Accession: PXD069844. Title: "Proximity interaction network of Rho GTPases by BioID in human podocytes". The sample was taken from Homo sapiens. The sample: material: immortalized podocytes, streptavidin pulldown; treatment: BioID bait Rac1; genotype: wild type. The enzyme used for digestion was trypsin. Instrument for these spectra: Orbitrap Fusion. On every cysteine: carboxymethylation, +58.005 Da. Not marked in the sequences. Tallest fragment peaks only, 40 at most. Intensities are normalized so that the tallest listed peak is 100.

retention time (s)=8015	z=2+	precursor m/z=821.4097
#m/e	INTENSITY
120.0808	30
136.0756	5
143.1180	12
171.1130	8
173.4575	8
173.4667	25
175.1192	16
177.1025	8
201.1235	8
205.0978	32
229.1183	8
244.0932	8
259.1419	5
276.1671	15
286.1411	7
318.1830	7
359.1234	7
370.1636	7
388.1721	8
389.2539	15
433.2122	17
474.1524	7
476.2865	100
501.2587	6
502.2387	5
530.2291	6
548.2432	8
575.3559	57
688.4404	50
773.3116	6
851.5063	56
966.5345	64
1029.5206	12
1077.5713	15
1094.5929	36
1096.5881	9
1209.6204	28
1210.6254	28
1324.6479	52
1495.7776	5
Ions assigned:
175.1192,y1 +R
276.1671,y2 +T
389.2539,y3 +L
476.2865,y4 +S
575.3559,y5 +V
688.4404,y6 +L
851.5063,y7 +Y
966.5345,y8 +D
1094.5929,y9 +Q
1209.6204,y10 +D
1324.6479,y11 +D
205.0978,b2 +FG
318.1830,b3 +I
433.2122,b4 +D
548.2432,b5 +D
259.1419,y2-NH3
1077.5713,y9-NH3
530.2291,b5-H2O
773.3116,b7-H2O
177.1025,a2
143.1180,internal-GI-CO
171.1130,internal-GI
201.1235,internal-SL
229.1183,internal-ID
244.0932,internal-DQ
286.1411,internal-GID
359.1234,internal-DDQ
474.1524,internal-DDQD
120.0808,Imm-F
136.0756,Imm-Y
1210.6254,y10 isotope
Ranking:
  FGIDDQDYLVSLTR (99%)
Molecular formula: C73H112N18O25
Monoisotopic mass: 1640.8046 Da
Precursor error: +0.1 ppm
Explained intensity: 89%
Backbone bonds with an ion: 12 of 13
Species: Homo sapiens
Residues whose order the peaks leave open: F1-G2